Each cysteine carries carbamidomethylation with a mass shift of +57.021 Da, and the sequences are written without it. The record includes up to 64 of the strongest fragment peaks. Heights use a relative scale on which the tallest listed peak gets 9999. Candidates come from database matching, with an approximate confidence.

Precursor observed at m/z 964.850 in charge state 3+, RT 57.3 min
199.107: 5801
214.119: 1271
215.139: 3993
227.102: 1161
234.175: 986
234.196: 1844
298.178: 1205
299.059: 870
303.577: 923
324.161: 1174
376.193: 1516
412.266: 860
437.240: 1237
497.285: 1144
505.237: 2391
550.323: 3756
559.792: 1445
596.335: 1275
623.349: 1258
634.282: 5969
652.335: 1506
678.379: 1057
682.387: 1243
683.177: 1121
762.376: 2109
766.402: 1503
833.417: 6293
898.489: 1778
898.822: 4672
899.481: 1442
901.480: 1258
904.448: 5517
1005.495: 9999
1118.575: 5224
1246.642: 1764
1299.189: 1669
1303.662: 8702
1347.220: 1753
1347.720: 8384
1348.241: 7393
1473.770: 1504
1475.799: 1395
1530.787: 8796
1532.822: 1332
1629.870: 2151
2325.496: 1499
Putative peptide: TPPPELLQ[+0.9840]TLTAVGGIGQLTAAKEESGGR - probable / TPPPELLQTLTAVGGIGQLTAAKEESGGR picked at isotope +1 - outside chance
Deamidation and a 13C precursor both add about 1 Da.
PTMs: deamidation on Q8
Monoisotopic mass: 2891.5240 Da
Protein: Huntingtin (HTT, P42858)
Organism: Homo sapiens
Measured neutral mass: 2891.528 Da
Stretches of unproven order: T1-P2, P4-L10, T11-A12, G15-I16, S26-R29
Peak annotations (first sequence):
y4	376.193
y5	505.237
y6	634.282
y7	762.376
y8	833.417
y9	904.448
y10	1005.495
y11	1118.575
y11^2	559.792
y12	1246.642
y13	1303.662
y13^2	652.335
y15	1473.770
y16	1530.787
y17	1629.870
y19^2	901.480
y26^2	1299.189
y27^2	1347.720
y27^3	898.822
b2	199.107
internal VGG	214.119
internal TL	215.139
internal PE	227.102
internal PPEL	437.240
internal PPELL	550.323

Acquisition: organism=Homo sapiens. Sample conditions: material: lung tissue; clinical group: lung squamous cell carcinoma tumor; method: label-free LC-MS/MS, Q Exactive, basic reversed-phase fractionation; fraction: bRPLC fraction 06. The digestion used trypsin. Fragmentation type: HCD.